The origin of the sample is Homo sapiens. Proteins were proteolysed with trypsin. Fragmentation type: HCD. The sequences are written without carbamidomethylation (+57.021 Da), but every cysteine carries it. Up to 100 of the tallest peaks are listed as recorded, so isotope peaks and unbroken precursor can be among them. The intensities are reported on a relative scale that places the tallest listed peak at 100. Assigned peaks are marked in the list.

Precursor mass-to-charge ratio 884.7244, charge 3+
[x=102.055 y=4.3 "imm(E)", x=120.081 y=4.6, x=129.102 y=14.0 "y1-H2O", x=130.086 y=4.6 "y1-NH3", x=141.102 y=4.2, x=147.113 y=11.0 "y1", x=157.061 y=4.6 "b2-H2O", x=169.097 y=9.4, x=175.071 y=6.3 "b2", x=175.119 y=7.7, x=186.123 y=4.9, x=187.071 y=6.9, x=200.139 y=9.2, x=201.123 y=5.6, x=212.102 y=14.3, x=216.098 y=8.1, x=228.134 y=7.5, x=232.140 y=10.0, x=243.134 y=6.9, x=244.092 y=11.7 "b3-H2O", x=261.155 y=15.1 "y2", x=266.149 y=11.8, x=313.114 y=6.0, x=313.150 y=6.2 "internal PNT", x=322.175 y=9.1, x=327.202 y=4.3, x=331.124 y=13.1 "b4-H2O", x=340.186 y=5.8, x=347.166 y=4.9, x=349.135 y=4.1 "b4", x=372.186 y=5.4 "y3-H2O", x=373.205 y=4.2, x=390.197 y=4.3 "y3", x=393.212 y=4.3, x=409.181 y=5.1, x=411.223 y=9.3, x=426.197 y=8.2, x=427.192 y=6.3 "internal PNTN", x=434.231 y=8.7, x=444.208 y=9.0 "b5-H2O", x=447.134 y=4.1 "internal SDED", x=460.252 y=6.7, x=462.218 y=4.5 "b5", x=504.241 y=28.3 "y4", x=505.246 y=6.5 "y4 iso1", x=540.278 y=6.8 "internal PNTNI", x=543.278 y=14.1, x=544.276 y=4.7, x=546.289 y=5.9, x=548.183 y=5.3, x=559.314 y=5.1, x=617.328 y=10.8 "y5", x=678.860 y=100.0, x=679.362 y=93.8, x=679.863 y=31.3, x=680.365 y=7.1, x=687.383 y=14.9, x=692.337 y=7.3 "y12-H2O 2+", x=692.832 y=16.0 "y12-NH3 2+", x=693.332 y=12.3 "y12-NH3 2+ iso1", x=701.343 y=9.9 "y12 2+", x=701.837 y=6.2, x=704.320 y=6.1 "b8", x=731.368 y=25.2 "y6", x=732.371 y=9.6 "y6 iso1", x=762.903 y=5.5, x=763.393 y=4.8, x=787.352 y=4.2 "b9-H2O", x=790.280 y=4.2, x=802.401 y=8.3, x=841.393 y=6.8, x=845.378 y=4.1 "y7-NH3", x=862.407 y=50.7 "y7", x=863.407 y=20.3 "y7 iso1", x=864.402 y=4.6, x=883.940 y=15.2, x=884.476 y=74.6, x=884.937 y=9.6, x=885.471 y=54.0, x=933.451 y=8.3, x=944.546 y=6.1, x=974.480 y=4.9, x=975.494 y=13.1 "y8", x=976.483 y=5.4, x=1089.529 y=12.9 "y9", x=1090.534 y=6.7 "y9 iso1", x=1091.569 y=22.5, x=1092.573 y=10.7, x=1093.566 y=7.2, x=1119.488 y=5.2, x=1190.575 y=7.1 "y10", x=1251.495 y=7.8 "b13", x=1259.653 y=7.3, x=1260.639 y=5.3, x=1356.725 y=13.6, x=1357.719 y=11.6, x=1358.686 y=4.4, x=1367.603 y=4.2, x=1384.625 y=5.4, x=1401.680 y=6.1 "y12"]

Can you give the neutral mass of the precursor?
Take the m/z, subtract 1.00728, multiply what remains by 3, and you get 2651.151 Da.

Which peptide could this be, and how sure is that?
SSSSLGNATSDEDPNTNIMNINENK
Est. probability: 99%